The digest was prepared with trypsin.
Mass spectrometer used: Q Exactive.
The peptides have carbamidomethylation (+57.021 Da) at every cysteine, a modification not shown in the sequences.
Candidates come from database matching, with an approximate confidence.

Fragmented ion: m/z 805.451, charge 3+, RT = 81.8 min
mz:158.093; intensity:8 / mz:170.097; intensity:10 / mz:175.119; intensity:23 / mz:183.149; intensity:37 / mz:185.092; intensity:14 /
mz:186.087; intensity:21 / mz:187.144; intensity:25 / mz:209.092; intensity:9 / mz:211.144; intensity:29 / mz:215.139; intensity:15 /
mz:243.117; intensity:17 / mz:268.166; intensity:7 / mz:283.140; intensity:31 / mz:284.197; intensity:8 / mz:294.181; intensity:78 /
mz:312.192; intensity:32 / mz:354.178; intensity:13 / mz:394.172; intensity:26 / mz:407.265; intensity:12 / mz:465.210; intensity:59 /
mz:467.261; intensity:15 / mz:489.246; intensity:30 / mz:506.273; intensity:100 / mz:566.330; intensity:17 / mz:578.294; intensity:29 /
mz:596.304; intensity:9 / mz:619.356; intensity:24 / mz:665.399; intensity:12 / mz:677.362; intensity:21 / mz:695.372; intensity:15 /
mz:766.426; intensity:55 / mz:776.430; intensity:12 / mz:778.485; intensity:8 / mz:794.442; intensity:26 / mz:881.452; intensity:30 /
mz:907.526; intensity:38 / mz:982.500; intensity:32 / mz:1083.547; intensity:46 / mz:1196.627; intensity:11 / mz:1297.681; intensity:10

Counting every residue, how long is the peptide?
It contains 22 residues.

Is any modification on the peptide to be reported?
Modifications to report: none.

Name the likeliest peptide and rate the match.
- EPGQALVVLPLTITTDFIPSFR, very strong, 99%

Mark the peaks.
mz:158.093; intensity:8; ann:y1-17 / mz:170.097; intensity:10; ann:n/a / mz:175.119; intensity:23; ann:y1 / mz:183.149; intensity:37; ann:internal-LP-28 / mz:185.092; intensity:14; ann:internal-PS /
mz:186.087; intensity:21; ann:internal-GQ / mz:187.144; intensity:25; ann:internal-LT-28 / mz:209.092; intensity:9; ann:b2-18 / mz:211.144; intensity:29; ann:internal-LP / mz:215.139; intensity:15; ann:internal-LT /
mz:243.117; intensity:17; ann:n/a / mz:268.166; intensity:7; ann:n/a / mz:283.140; intensity:31; ann:internal-PGQ / mz:284.197; intensity:8; ann:internal-ALV / mz:294.181; intensity:78; ann:internal-PLT-18 /
mz:312.192; intensity:32; ann:internal-PLT / mz:354.178; intensity:13; ann:internal-PGQA / mz:394.172; intensity:26; ann:b4-18 / mz:407.265; intensity:12; ann:n/a / mz:465.210; intensity:59; ann:b5-18 /
mz:467.261; intensity:15; ann:internal-PGQAL / mz:489.246; intensity:30; ann:y4-17 / mz:506.273; intensity:100; ann:y4 / mz:566.330; intensity:17; ann:internal-PGQALV / mz:578.294; intensity:29; ann:b6-18 /
mz:596.304; intensity:9; ann:b6 / mz:619.356; intensity:24; ann:y5 / mz:665.399; intensity:12; ann:n/a / mz:677.362; intensity:21; ann:b7-18 / mz:695.372; intensity:15; ann:b7 /
mz:766.426; intensity:55; ann:y6 / mz:776.430; intensity:12; ann:b8-18 / mz:778.485; intensity:8; ann:n/a / mz:794.442; intensity:26; ann:b8 / mz:881.452; intensity:30; ann:y7 /
mz:907.526; intensity:38; ann:b9 / mz:982.500; intensity:32; ann:y8 / mz:1083.547; intensity:46; ann:y9 / mz:1196.627; intensity:11; ann:y10 / mz:1297.681; intensity:10; ann:y11

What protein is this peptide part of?
Complement C3 (C3, A0A9L0RG95), residues 581 to 602.

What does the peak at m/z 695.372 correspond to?
Peak m/z 695.372 -> b7: the first 7 residues (EPGQALV), charge 1+.

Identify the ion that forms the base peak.
Identity of m/z 506.273: y4 - the last 4 residues (PSFR), charge 1+.

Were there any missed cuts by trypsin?
No missed cleavages.